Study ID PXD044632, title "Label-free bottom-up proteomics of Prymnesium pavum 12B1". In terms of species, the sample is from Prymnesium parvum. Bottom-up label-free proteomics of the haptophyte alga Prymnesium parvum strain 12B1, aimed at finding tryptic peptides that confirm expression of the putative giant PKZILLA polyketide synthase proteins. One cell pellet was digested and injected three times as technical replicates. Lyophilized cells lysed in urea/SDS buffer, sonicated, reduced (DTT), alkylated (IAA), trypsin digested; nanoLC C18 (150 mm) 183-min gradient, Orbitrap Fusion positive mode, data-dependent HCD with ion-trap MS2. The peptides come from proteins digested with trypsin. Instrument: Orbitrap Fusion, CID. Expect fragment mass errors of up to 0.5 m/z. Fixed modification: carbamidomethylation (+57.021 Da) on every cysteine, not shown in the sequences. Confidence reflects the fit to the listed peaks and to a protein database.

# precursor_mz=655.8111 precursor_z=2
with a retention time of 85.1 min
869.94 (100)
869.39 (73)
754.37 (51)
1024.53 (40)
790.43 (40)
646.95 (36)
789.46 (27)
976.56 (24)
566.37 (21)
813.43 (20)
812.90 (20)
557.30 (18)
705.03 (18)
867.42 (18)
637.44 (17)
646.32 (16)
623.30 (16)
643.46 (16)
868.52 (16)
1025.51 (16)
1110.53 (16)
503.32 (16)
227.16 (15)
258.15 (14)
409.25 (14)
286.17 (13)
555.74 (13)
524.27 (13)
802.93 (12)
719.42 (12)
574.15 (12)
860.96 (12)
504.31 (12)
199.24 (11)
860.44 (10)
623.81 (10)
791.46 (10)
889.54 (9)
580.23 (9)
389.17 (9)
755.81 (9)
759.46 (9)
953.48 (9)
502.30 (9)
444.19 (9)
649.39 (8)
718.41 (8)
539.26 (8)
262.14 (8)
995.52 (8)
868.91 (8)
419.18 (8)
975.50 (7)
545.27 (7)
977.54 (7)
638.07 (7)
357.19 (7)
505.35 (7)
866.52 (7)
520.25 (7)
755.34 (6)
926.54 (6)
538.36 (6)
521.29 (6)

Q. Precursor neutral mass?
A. 1309.608 Da, which is the difference m/z − 1.00728 multiplied by 2.

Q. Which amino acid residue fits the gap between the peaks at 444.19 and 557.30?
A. Measured gap 113.11 versus residue mass 113.08: a match to leucine or isoleucine (L/I).

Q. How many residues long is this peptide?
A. 11 residues long.

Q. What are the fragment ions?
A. 262.14 y2 +SR, 409.25 y3 +F, 524.27 y4 +D, 754.37 y6 +TE, 867.42 y7 +L, 995.52 y8 +Q, 1110.53 y9 +D, 555.74 y9++, 444.19 b4, 557.30 b5 +L, 539.26 b5-H2O, 646.95 prec-H2O++, 755.34 y6 isotope

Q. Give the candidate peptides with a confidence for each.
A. SLDQLTEDFSR
Probability correct: 0.99

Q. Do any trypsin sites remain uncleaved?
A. None present.

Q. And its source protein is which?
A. ATP-dependent Clp protease proteolytic subunit (AB1Y20_017738, A0AB34JQA1), residues 212 to 222.

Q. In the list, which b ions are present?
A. b4 and b5.